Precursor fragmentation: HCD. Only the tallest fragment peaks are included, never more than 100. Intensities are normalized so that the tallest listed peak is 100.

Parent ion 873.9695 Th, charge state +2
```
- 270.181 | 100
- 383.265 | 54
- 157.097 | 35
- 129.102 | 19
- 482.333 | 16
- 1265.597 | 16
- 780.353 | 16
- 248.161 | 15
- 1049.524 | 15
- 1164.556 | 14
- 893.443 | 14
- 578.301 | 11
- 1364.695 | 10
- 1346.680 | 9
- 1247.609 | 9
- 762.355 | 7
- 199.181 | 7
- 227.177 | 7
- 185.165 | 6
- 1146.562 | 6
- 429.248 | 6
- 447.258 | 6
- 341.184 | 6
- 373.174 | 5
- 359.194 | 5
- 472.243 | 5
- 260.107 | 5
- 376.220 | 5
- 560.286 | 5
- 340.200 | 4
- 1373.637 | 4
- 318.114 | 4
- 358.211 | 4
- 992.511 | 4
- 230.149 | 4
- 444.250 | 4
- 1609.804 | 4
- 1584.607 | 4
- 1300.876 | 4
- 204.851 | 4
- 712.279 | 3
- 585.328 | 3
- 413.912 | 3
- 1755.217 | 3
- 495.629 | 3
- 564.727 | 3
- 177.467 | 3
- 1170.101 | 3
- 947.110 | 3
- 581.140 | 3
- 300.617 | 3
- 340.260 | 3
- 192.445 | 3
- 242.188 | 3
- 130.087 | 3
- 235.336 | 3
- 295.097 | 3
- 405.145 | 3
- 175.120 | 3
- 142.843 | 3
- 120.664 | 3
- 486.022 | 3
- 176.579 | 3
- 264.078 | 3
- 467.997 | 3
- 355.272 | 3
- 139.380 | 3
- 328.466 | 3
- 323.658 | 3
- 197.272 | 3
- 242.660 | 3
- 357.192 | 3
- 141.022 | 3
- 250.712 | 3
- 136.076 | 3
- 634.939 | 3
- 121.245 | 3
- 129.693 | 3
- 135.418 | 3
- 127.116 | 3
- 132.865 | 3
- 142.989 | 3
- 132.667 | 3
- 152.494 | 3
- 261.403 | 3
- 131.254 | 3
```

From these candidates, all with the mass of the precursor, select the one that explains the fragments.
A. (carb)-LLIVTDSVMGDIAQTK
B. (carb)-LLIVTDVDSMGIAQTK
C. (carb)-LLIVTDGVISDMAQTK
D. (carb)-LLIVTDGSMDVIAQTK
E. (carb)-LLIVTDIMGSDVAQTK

C ((carb)-LLIVTDGVISDMAQTK). The matched b and y ions number 11 for A, 11 for B, 14 for C, 12 for D and 11 for E.

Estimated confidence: almost certain, 99%
Marked peaks:
- 129.102: a1
- 130.087: y1-NH3
- 157.097: b1
- 199.181: int(LI-CO)
- 227.177: int(LI)
- 230.149: y2-H2O
- 242.188: a2
- 248.161: y2
- 270.181: b2
- 318.114: int(DMA)
- 355.272: a3
- 358.211: y3-H2O
- 359.194: y3-NH3
- 373.174: int(VTDG)
- 376.220: y3
- 383.265: b3
- 405.145: int(SDMA)
- 429.248: y4-H2O
- 447.258: y4
- 482.333: b4
- 560.286: y5-H2O
- 578.301: y5
- 762.355: y7-H2O
- 780.353: y7
- 893.443: y8
- 992.511: y9
- 1049.524: y10
- 1146.562: y11-H2O
- 1164.556: y11
- 1247.609: y12-H2O
- 1265.597: y12
- 1346.680: y13-H2O